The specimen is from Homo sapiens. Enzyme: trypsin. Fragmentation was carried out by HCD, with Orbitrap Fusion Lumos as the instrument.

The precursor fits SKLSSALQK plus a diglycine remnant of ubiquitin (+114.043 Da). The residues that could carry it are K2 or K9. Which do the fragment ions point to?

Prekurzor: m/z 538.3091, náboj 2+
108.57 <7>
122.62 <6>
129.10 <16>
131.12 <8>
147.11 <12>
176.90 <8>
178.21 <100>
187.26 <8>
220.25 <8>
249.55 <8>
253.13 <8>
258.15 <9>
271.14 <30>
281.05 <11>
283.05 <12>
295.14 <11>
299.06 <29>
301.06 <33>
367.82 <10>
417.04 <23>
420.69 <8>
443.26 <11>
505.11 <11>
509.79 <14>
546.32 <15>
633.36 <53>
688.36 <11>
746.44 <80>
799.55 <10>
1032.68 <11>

Supporting ion data: y1 at 147.11, y6 at 633.36 and y7 at 746.44. Fit: K2, not K9. Modification site K2, peptide SK(+114.04)LSSALQK.

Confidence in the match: near certain
Peak annotations:
746.44	y7
633.36	y6
129.10	y1-H2O
147.11	y1
688.36	b6
443.26	b3
258.15	y2-NH3